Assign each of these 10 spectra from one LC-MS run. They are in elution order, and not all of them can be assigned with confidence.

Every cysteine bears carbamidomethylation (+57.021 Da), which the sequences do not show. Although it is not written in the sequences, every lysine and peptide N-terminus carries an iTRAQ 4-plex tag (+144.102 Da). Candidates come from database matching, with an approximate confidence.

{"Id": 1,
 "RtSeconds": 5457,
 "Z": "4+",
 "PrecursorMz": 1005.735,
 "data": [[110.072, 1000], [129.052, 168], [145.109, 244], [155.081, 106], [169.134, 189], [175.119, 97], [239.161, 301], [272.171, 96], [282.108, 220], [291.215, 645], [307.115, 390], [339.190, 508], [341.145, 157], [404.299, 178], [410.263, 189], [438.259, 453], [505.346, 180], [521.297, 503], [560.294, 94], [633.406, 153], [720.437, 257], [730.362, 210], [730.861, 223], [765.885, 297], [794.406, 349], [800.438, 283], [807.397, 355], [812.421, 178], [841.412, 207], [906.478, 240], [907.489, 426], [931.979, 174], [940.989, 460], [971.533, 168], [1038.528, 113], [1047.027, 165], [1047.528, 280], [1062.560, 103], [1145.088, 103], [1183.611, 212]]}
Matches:
1) GHVTWSLHGPENATPVPDS(+79.97)PDGKSPDNHSQTLK isolated at M+2: probable, 85%
2) GHVTWSLHGPENAT(+79.97)PVPDSPDGKSPDNHSQTLK isolated at M+2: outside chance, 10%
These differ only in where the modification sits.
Fragment matches, assuming the first:
  110.072 imm. H
  145.109 whole tag
  155.081 internal GP
  291.215 y(1)
  339.190 b(2)
  341.145 internal PEN
  404.299 y(2)
  410.263 a(3)
  438.259 b(3)
  505.346 y(3)
  521.297 b(4)-H2O
  560.294 b(9) 2+
  633.406 y(4)
  720.437 y(5)
  730.362 b(12) 2+
  730.861 b(12) 2+ isotope
  765.885 b(13) 2+
  794.406 b(6)-H2O
  800.438 y(12) 2+
  807.397 b(14)-H2O 2+
  812.421 b(6)
  906.478 y(14) 2+
  907.489 b(7)-H2O
  940.989 y(15)-H3PO4 2+
  971.533 y(7)
  1047.027 y(17)-H3PO4 2+
  1047.528 y(17)-H3PO4 2+ isotope
  1062.560 b(8)
  1145.088 y(19)-H3PO4 2+
  1183.611 y(9)

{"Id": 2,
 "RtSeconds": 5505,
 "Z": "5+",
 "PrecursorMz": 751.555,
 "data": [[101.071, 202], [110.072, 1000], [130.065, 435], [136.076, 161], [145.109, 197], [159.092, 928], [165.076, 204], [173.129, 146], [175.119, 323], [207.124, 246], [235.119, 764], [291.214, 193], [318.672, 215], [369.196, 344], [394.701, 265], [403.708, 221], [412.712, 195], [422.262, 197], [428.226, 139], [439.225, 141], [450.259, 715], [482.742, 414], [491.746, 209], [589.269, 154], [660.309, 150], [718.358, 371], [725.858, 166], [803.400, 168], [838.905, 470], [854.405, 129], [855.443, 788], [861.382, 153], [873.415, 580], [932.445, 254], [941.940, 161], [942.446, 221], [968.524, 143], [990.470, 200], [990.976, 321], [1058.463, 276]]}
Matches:
1) APHWTSASLT(+79.97)EAAAHPHSPEMKDQ(+0.98)GGAGEGLSR isolated at M+1: favoured, 75%
Fragment matches:
  110.072 imm. H
  145.109 whole tag
  159.092 imm. W
  175.119 y(1)
  207.124 internal PH-CO
  235.119 internal PH
  318.672 b(4) 2+
  369.196 b(5) 2+
  403.708 b(6)-H2O 2+
  412.712 b(6) 2+
  422.262 a(3)
  439.225 b(7)-H2O 2+
  450.259 b(3)
  482.742 b(8)-H2O 2+
  491.746 b(8) 2+
  725.858 y(13) 2+
  803.400 y(9)
  838.905 y(15) 2+
  873.415 y(16)-H2O 2+
  932.445 y(10)
  941.940 y(17)-H2O 2+
  942.446 y(17)-NH3 2+
  990.470 y(18)-H2O 2+
  990.976 y(18)-H2O 2+ isotope

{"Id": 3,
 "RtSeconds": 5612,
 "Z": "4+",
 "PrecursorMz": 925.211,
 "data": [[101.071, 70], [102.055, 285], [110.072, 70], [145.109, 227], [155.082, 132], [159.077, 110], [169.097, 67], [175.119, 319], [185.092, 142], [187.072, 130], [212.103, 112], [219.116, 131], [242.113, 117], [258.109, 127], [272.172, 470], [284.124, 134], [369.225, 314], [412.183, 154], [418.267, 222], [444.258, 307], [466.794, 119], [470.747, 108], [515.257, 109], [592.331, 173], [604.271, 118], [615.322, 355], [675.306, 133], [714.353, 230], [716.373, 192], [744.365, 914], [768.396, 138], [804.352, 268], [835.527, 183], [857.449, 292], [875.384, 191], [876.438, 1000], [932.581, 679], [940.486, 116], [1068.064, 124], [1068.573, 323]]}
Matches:
1) IADGNEITTGTM(+15.99)VSSIDSEKQDS(+79.97)PPPKPPR isolated at M+2: uncertain, 45%
2) IADGNEITTGTM(+15.99)VSS(+79.97)IDSEKQDSPPPKPPR isolated at M+2: outside chance, 10%
3) IADGNEITTGTM(+15.99)VSSIDS(+79.97)EKQDSPPPKPPR isolated at M+2: outside chance, 10%
4) IADGNEITTGTM(+15.99)VS(+79.97)SIDSEKQDSPPPKPPR isolated at M+2: outside chance, 10%
These differ only in where the modification sits.
Fragment matches, assuming the first:
  101.071 imm. Q
  102.055 imm. E
  145.109 whole tag
  159.077 internal TG
  175.119 y(1)
  187.072 internal AD
  272.172 y(2)
  369.225 y(3)
  418.267 y(6) 2+
  444.258 b(3)
  466.794 y(7) 2+
  615.322 b(5)
  716.373 a(6)
  744.365 b(6)
  835.527 y(6)
  857.449 b(7)
  932.581 y(7)
  940.486 b(8)-H2O
  1068.064 y(17)-H3PO4 2+
  1068.573 y(17)-H3PO4 2+ isotope

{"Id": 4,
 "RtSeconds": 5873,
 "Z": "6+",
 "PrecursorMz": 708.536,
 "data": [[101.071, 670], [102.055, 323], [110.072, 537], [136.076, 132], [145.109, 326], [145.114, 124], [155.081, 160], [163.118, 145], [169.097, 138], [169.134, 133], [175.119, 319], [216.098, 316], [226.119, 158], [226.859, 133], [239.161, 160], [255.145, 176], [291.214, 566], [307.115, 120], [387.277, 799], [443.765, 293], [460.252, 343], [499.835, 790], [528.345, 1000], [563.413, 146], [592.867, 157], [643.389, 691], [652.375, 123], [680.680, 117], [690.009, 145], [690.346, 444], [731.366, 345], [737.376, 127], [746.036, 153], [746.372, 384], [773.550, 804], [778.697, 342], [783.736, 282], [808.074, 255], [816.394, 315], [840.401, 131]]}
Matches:
1) SLDGAAAAESTDRS(+79.97)PRPTSAPAIAQSQVTEGPGAPIKK isolated at M+1: outside chance, 35%
2) SLDGAAAAES(+79.97)TDRSPRPTSAPAIAQSQVTEGPGAPIKK isolated at M+1: outside chance, 10%
3) SLDGAAAAESTDRSPRPTS(+79.97)APAIAQSQVTEGPGAPIKK isolated at M+1: outside chance, 10%
4) SLDGAAAAESTDRSPRPTSAPAIAQS(+79.97)QVTEGPGAPIKK isolated at M+1: outside chance, 10%
These differ only in where the modification sits.
Fragment matches, assuming the first:
  101.071 imm. Q
  102.055 imm. E
  145.109 whole tag
  155.081 internal GP
  169.097 internal AP
  216.098 internal QS
  226.119 internal PGA
  291.214 y(1)
  387.277 y(4) 2+
  460.252 b(3)
  499.835 y(7) 2+
  528.345 y(8) 2+
  563.413 y(2)
  592.867 y(9) 2+
  643.389 y(10) 2+
  773.550 y(4)
  778.697 b(22) 3+
  816.394 b(23) 3+

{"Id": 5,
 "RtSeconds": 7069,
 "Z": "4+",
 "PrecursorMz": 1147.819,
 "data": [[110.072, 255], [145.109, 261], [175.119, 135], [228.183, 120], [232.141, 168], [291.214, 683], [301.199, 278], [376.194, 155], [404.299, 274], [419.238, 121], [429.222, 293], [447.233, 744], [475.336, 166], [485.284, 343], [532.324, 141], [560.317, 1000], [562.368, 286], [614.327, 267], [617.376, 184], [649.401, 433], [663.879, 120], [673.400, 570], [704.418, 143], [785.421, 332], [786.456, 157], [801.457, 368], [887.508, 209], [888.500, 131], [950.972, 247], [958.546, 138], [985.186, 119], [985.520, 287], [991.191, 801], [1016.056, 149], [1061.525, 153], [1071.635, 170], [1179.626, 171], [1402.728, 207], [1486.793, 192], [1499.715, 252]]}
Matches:
1) SGSALLQSQS(+79.97)STEDPKDEPTELKQDSEDLATHSSALK isolated at M+2: uncertain, 40%
2) SGSALLQSQSS(+79.97)TEDPKDEPTELKQDSEDLATHSSALK isolated at M+2: outside chance, 30%
3) SGSALLQSQSST(+79.97)EDPKDEPTELKQDSEDLATHSSALK isolated at M+2: outside chance, 20%
These differ only in where the modification sits.
Fragment matches, assuming the first:
  110.072 imm. H
  145.109 whole tag
  232.141 b(1)
  291.214 y(1)
  376.194 b(3)
  404.299 y(2)
  419.238 a(4)
  429.222 b(4)-H2O
  447.233 b(4)
  475.336 y(3)
  485.284 internal DPK
  532.324 a(5)
  560.317 b(5)
  562.368 y(4)
  614.327 internal EDPK
  649.401 y(5)
  673.400 b(6)
  786.456 y(6)
  801.457 b(7)
  887.508 y(7)
  888.500 b(8)
  958.546 y(8)
  991.191 y(23) 3+
  1016.056 y(16) 2+
  1071.635 y(9)
  1179.626 y(19) 2+
  1402.728 y(12)

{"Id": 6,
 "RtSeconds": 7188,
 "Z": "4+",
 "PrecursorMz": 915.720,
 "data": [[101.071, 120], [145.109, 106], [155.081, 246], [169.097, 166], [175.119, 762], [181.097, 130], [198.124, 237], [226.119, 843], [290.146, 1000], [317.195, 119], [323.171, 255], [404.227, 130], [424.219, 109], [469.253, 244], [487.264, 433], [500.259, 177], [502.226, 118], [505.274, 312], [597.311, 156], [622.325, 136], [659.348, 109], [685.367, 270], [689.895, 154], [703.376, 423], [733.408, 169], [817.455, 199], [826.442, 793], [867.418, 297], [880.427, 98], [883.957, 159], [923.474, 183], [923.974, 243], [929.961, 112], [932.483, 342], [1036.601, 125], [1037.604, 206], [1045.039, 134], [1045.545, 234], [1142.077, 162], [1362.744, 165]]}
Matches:
1) TASTPTPPQTGGSLEPQPN(+0.98)GESPQVAVIIRPDDR isolated at M+2: probable, 90%
Fragment matches:
  101.071 imm. Q
  145.109 whole tag
  175.119 y(1)
  198.124 internal PQ-CO
  226.119 internal PQ
  290.146 y(2)
  317.195 b(2)
  323.171 internal PPQ
  404.227 b(3)
  424.219 internal TPPQ
  487.264 b(4)-H2O
  502.226 y(4)
  505.274 b(4)
  685.367 b(6)-H2O
  689.895 y(12) 2+
  703.376 b(6)
  733.408 y(13) 2+
  826.442 y(15) 2+
  883.957 y(16) 2+
  923.474 y(17)-H2O 2+
  923.974 y(17)-NH3 2+
  932.483 y(17) 2+
  1045.039 y(19) 2+
  1045.545 y(19) 2+ isotope

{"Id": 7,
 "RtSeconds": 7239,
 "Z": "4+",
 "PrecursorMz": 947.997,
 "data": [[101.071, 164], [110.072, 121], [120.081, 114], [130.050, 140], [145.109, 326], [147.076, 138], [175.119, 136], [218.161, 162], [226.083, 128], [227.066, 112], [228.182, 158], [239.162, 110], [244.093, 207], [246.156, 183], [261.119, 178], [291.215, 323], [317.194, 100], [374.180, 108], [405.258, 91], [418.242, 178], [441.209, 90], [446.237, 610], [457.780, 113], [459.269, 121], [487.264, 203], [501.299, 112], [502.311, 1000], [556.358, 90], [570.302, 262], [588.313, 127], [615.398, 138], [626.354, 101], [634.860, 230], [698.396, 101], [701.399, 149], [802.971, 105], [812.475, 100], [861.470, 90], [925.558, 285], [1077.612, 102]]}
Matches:
1) TAEPVKSPTS(+79.97)PTQNLFPASKTS(+79.97)PVNLPNK isolated at M+2: uncertain, 50%
2) TAEPVKSPTS(+79.97)PTQNLFPAS(+79.97)KTSPVNLPNK isolated at M+2: outside chance, 10%
3) TAEPVKS(+79.97)PTSPTQNLFPASKTS(+79.97)PVNLPNK isolated at M+2: outside chance, 5%
4) TAEPVKSPTS(+79.97)PTQNLFPASKT(+79.97)SPVNLPNK isolated at M+2: outside chance, 5%
These differ only in where the modification sits.
Fragment matches, assuming the first:
  101.071 imm. Q
  120.081 imm. F
  145.109 whole tag
  218.161 a(1)
  246.156 b(1)
  291.215 y(1)
  317.194 b(2)
  405.258 y(2)
  418.242 a(3)
  441.209 internal PTQN
  446.237 b(3)
  457.780 b(6) 2+
  501.299 b(7) 2+
  502.311 y(3)
  556.358 internal PVKS
  615.398 y(4)
  634.860 b(10)-H3PO4 2+
  925.558 y(7)

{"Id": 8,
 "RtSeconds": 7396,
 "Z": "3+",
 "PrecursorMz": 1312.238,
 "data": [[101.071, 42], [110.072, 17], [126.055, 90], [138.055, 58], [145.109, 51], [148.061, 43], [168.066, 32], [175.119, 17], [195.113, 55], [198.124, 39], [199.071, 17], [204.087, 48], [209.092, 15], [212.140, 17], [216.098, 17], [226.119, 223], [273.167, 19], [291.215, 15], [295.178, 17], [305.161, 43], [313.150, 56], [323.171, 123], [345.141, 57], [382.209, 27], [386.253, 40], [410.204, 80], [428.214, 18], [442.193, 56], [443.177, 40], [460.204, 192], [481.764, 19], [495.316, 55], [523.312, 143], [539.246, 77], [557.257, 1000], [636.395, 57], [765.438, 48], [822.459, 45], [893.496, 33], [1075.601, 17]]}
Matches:
1) QLHIEGAS(+79.97)LELSDDDTESKTS(+79.97)DVNDTQPPQSE isolated at M+1: outside chance, 20%
2) QLHIEGAS(+79.97)LELSDDDTES(+79.97)KTSDVNDTQPPQSE isolated at M+1: outside chance, 15%
3) QLHIEGAS(+79.97)LELS(+79.97)DDDTESKTSDVNDTQPPQSE isolated at M+1: outside chance, 15%
4) QLHIEGAS(+79.97)LELSDDDTESKT(+79.97)SDVNDTQPPQSE isolated at M+1: outside chance, 10%
These differ only in where the modification sits.
Fragment matches, assuming the first:
  101.071 imm. Q
  110.072 imm. H
  145.109 whole tag
  148.061 y(1)
  195.113 internal PP
  198.124 internal QP-CO
  216.098 internal QS
  226.119 internal QP
  273.167 b(1)
  313.150 internal PQS
  323.171 internal QPP
  345.141 y(3)-H2O
  386.253 b(2)
  410.204 internal PPQS
  442.193 y(4)-H2O
  443.177 y(4)-NH3
  460.204 y(4)
  481.764 b(8)-H3PO4 2+
  495.316 a(3)
  523.312 b(3)
  539.246 y(5)-H2O
  557.257 y(5)
  636.395 b(4)
  765.438 b(5)
  822.459 b(6)
  893.496 b(7)
  1075.601 b(9)-H3PO4

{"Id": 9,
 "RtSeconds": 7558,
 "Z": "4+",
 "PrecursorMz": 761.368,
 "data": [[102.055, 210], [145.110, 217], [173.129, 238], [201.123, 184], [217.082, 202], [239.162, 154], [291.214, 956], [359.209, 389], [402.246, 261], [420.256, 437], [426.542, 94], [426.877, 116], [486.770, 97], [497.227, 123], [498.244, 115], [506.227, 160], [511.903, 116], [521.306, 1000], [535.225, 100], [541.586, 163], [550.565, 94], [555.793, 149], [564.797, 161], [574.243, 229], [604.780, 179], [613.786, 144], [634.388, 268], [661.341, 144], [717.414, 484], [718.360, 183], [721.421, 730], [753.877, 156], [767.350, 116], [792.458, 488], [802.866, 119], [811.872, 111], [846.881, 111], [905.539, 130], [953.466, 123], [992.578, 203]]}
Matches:
1) SSKGS(+79.97)PTGSS(+79.97)PNNASELSLASLTEK isolated at M+1: uncertain, 45%
2) S(+79.97)SKGSPTGSS(+79.97)PNNASELSLASLTEK isolated at M+1: outside chance, 15%
3) SSKGS(+79.97)PTGS(+79.97)SPNNASELSLASLTEK isolated at M+1: outside chance, 10%
4) SS(+79.97)KGSPTGSS(+79.97)PNNASELSLASLTEK isolated at M+1: outside chance, 10%
These differ only in where the modification sits.
Fragment matches, assuming the first:
  102.055 imm. E
  145.110 whole tag
  173.129 internal LS-CO
  201.123 internal LS
  217.082 internal SE
  291.214 y(1)
  359.209 b(5)-H3PO4 2+
  402.246 y(2)-H2O
  420.256 y(2)
  486.770 b(8)-H3PO4 2+
  497.227 internal KGS(+79.97)
  498.244 b(7)-H2O 2+
  521.306 y(3)
  613.786 b(10)-H3PO4 2+
  634.388 y(4)
  717.414 b(5)-H3PO4
  721.421 y(5)
  792.458 y(6)
  811.872 b(14)-H3PO4 2+
  905.539 y(7)
  992.578 y(8)

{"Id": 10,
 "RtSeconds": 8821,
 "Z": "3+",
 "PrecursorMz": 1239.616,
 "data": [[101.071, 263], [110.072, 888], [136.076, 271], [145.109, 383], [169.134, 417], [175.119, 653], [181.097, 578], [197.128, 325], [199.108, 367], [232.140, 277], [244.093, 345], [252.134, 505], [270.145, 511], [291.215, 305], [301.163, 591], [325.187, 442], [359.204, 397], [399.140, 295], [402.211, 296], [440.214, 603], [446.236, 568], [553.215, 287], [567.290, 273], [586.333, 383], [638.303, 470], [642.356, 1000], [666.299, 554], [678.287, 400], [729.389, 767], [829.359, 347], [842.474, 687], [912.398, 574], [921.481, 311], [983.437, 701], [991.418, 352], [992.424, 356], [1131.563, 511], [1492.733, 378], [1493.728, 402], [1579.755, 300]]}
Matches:
1) SS(+79.97)PGLYTAPVQDSLQPTAVSPTYSSDISPVSPSR isolated at M+1: probable, 90%
Fragment matches:
  101.071 imm. Q
  136.076 imm. Y
  145.109 whole tag
  169.134 internal PV-CO
  175.119 y(1)
  181.097 internal PT-H2O
  197.128 internal PV
  199.108 internal PT
  232.140 b(1)
  244.093 internal QD
  252.134 internal TAP-H2O
  270.145 internal TAP
  301.163 b(2)-H3PO4
  325.187 internal PVQ
  359.204 y(3)
  399.140 b(2)
  440.214 internal PVQD
  446.236 y(4)
  553.215 b(4)
  638.303 a(5)
  642.356 y(6)
  666.299 b(5)
  729.389 y(7)
  829.359 b(6)
  842.474 y(8)
  912.398 b(7)-H2O
  983.437 b(8)-H2O
  1131.563 y(11)
  1492.733 y(14)
  1493.728 y(14) isotope
  1579.755 y(15)

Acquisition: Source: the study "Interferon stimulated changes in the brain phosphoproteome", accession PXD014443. Biological source: Mus musculus. Urea/thiourea lysis, reduction/alkylation, trypsin digestion, 4-plex iTRAQ labelling, phosphopeptide enrichment into single, multi and non-phosphorylated pools, offline HILIC fractionation (10 fractions), DDA on Q Exactive Plus. The sample: material: primary astrocytes; extract: singly phosphorylated peptides; fraction: 2. Proteins were cut into peptides with trypsin.